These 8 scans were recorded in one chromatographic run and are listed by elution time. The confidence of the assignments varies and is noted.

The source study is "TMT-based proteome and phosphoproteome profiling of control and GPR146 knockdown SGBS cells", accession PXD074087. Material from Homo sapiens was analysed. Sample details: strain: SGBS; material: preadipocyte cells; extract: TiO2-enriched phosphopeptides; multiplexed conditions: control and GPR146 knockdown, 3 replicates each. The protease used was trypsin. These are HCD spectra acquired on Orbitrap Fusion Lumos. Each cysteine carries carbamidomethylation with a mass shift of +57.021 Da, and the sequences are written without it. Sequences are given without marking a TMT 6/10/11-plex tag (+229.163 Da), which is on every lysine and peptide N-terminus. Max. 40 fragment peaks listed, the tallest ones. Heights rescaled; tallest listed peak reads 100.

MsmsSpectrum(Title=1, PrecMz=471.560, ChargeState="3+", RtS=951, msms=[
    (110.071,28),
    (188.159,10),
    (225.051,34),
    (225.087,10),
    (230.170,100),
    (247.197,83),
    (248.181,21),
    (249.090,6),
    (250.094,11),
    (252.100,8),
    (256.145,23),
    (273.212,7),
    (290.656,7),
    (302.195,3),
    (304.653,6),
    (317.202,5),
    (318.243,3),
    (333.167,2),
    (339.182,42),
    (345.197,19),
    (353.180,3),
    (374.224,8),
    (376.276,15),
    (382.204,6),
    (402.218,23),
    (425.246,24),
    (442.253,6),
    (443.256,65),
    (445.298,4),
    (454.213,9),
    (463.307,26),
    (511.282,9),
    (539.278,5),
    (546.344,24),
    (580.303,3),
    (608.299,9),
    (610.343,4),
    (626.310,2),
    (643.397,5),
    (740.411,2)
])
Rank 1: DGHS[Phospho]PM[Oxidation]SK
Certainty: 0.99
Competing matches: none
Modified residues: phosphorylation on S4 and oxidation on M6 | Theoretical neutral mass: 1411.6573 Da | From protein: Microtubule-associated protein 1A (MAP1A, P78559) | Order taken from the database: S4-P5
Peak labels: 230.170: tag ion, 110.071: H immonium, 463.307: y2+, 546.344: y3-CH4SO+, 402.218: b2+, 345.197: b1+, 376.276: y1+, 608.299: b4-H3PO4+, 511.282: a3+, 374.224: a2+, 304.653: b4-H3PO4++, 317.202: a1+, 539.278: b3+, 643.397: y4-CH4SO+, 445.298: y2-H2O+, 610.343: y3+, 353.180: b5-H3PO4++

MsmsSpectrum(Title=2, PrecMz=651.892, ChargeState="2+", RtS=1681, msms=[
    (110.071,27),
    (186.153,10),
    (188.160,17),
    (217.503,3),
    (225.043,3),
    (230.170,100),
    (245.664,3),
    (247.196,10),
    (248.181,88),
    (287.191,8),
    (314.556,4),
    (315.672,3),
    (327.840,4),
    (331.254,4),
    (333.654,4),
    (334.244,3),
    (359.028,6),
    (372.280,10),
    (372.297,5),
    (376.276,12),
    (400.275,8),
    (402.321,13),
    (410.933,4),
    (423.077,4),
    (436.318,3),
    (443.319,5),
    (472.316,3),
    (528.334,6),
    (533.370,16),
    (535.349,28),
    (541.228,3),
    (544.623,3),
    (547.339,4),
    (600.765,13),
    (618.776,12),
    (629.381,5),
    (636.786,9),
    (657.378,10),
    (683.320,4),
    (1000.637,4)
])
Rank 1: GLAGEVGNK
Certainty: 0.90
Competing matches: none
Modified residues: only the fixed ones | Theoretical neutral mass: 1301.7709 Da | From protein: Collagen alpha-2(VI) chain (COL6A2, P12110) | Order taken from the database: A3-G4, G7-N8
Peak labels: 230.170: tag ion, 376.276: y1+, 372.280: a2+, 657.378: b5+, 400.275: b2+, 287.191: b1+, 528.334: b4+, 629.381: y4-NH3+, 443.319: a3+, 547.339: y3+

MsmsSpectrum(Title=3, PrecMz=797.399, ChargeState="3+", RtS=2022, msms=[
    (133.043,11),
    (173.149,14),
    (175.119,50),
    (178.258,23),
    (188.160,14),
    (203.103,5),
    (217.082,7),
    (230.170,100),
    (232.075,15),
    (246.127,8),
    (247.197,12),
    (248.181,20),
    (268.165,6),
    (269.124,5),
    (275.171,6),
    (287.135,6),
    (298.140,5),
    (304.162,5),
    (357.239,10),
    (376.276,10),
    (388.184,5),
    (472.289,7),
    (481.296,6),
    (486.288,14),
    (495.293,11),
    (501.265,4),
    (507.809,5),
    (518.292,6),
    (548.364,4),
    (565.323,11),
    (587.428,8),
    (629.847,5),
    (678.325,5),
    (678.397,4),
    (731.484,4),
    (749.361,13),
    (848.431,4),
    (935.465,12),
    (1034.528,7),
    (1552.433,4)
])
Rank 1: KGSSGNAS[Phospho]EVSVACLTER
Certainty: 0.40
Competing matches: KGSS[Phospho]GNASEVSVACLTER, probability 0.30; KGS[Phospho]SGNASEVSVACLTER, probability 0.30
From protein: Cytospin-A (SPECC1L, Q69YQ0)
Peak labels for the first candidate: 230.170: tag ion, 175.119: y1+, 486.288: b6-H2O++, 749.361: y6+, 935.465: y8+, 495.293: b6++, 133.043: C(cam) immonium, 565.323: b8-H3PO4++, 357.239: b3-H2O++, 587.428: b1+, 1034.528: y9+, 518.292: y4+, 287.135: y2-NH3+, 388.184: y3-NH3+, 629.847: b9-H3PO4++, 304.162: y2+, 678.325: y5+, 848.431: y7+, 501.265: y4-NH3+, 731.484: b3+

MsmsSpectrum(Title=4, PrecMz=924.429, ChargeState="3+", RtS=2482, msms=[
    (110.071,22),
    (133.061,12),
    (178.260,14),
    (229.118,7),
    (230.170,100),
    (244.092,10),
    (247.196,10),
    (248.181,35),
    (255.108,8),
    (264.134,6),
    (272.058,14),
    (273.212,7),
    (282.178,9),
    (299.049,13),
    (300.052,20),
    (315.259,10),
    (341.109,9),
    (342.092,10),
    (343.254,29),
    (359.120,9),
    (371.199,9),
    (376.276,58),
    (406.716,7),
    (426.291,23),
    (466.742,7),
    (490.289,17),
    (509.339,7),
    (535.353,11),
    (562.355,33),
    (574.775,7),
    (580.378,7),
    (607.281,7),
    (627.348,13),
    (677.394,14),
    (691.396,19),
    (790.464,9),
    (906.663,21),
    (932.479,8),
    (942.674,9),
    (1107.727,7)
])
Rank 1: LM[Oxidation]HNAS[Phospho]DSEVDQDDVVEWK
Certainty: 0.55
Competing matches: LM[Oxidation]HNASDS[Phospho]EVDQDDVVEWK, probability 0.45
From protein: Activity-dependent neuroprotector homeobox protein (ADNP, Q9H2P0)
Peak labels for the first candidate: 230.170: tag ion, 376.276: y1+, 562.355: y2+, 343.254: b1+, 426.291: b2-CH4SO+, 110.071: H immonium, 691.396: y3+, 490.289: b2+, 677.394: b4-CH4SO+, 627.348: b3+, 315.259: a1+, 371.199: b4++, 359.120: DQD internal, 790.464: y4+, 406.716: b5++

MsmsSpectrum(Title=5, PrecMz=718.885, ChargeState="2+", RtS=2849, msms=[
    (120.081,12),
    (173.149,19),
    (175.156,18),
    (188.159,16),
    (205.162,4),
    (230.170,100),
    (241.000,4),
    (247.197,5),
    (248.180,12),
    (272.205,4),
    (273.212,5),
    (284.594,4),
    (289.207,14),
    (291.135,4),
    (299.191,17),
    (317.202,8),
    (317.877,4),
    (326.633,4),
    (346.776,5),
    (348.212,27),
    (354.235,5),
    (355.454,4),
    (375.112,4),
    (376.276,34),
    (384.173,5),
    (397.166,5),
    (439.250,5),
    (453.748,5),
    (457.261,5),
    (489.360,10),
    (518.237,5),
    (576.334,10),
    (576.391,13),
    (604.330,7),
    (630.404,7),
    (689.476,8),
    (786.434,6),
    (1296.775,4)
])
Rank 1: S[Phospho]M[Oxidation]GFLSIK
Certainty: 0.90
Competing matches: none
Modified residues: phosphorylation on S1 and oxidation on M2 | Theoretical neutral mass: 1435.7552 Da | From protein: Tyrosine-protein phosphatase non-receptor type 13 (PTPN13, Q12923) | Order taken from the database: M2-F4
Peak labels: 230.170: tag ion, 376.276: y1+, 576.391: y3+, 120.081: F immonium, 489.360: y2+, 689.476: y4+, 397.166: b1+

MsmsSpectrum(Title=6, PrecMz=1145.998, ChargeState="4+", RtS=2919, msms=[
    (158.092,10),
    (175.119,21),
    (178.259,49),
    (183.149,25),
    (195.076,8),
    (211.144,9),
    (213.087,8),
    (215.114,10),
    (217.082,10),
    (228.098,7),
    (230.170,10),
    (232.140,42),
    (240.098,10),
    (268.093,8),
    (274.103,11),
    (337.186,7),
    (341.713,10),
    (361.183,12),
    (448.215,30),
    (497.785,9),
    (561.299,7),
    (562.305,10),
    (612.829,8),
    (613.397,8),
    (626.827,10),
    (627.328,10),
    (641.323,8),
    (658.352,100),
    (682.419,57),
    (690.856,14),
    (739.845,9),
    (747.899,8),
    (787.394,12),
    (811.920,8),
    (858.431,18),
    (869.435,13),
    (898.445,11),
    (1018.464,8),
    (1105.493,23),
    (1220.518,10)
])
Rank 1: RNLS[Phospho]PSQEEAGLEDGVSGEISDTELEQT[Phospho]DSCAEPLSEGR
Certainty: 0.30
Competing matches: RNLS[Phospho]PSQEEAGLEDGVSGEIS[Phospho]DTELEQTDSCAEPLSEGR, probability 0.25; RNLS[Phospho]PSQEEAGLEDGVS[Phospho]GEISDTELEQTDSCAEPLSEGR, probability 0.25; RNLS[Phospho]PSQEEAGLEDGVSGEISDT[Phospho]ELEQTDSCAEPLSEGR, probability 0.15
From protein: Poly(A)-specific ribonuclease PARN (PARN, O95453)
Peak labels for the first candidate: 658.352: y6+, 682.419: b4-H3PO4+, 232.140: y2+, 448.215: y4+, 183.149: PL-CO internal, 1105.493: y10+, 175.119: y1+, 858.431: y8+, 690.856: b11-H3PO4++, 869.435: b14-H3PO4++, 787.394: y7+, 361.183: y3+, 274.103: SGE internal, 1220.518: y11+, 627.328: b9-H3PO4++ isotope, 562.305: b8-H3PO4++, 626.827: b9-H3PO4++, 217.082: DT internal, 158.092: y1-NH3+, 230.170: tag ion, 215.114: y2-NH3+, 341.713: b4-H3PO4++, 739.845: b11++, 497.785: b7-H3PO4++, 211.144: PL internal, 641.323: y6-NH3+, 811.920: b13-H3PO4++, 613.397: b3+, 1018.464: y9+, 561.299: y5+

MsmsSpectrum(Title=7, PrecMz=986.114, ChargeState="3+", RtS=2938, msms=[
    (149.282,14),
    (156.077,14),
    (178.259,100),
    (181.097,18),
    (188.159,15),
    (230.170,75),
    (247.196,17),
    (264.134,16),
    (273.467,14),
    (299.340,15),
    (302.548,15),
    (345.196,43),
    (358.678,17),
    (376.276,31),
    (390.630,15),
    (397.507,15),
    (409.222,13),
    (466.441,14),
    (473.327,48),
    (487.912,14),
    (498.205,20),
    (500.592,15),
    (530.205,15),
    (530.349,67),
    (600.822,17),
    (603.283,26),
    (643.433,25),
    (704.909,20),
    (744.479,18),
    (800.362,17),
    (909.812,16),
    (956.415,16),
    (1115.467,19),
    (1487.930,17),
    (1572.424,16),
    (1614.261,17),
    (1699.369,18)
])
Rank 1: DEEQS[Phospho]EADAGSGPPT[Phospho]PGPTTLGPK
Certainty: 0.45
Competing matches: DEEQS[Phospho]EADAGSGPPTPGPT[Phospho]TLGPK, probability 0.20; DEEQS[Phospho]EADAGS[Phospho]GPPTPGPTTLGPK, probability 0.20
From protein: Helicase SRCAP (SRCAP, Q6ZRS2)
Peak labels for the first candidate: 230.170: tag ion, 530.349: y3+, 473.327: y2+, 345.196: b1+, 376.276: y1+, 603.283: b3+, 643.433: y4+, 1115.467: b8-H3PO4+, 744.479: y5+, 800.362: b5-H3PO4+

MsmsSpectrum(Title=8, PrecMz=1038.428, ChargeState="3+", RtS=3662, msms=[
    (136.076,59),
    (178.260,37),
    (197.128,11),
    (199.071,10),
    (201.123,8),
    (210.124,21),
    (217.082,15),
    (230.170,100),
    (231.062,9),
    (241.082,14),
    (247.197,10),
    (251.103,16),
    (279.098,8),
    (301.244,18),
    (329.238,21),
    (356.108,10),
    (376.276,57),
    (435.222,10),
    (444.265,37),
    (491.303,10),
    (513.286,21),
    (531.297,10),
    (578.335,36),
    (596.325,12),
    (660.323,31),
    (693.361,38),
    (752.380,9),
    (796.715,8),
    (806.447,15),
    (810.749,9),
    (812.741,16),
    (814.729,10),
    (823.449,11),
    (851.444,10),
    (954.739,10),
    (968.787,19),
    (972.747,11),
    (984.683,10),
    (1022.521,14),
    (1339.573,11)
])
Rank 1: VDSM[Oxidation]S[Phospho]S[Phospho]VEEDDYDTLTDIDSDK
Certainty: 0.30
Competing matches: VDS[Phospho]M[Oxidation]SS[Phospho]VEEDDYDTLTDIDSDK, probability 0.10; VDS[Phospho]M[Oxidation]S[Phospho]SVEEDDYDTLTDIDSDK, probability 0.10; VDSM[Oxidation]S[Phospho]SVEEDDYDT[Phospho]LTDIDSDK, probability 0.10
Peak labels for the first candidate: 230.170: tag ion, 136.076: Y immonium, 376.276: y1+, 693.361: y4+, 444.265: b2+, 578.335: y3+, 660.323: b4-H2O+, 329.238: b1+, 513.286: b3-H2O+, 301.244: a1+, 251.103: DY-CO internal, 217.082: DT internal, 806.447: y5+, 1022.521: y7+, 491.303: y2+, 531.297: b3+, 199.071: DT-H2O internal, 231.062: DD internal, 279.098: DY internal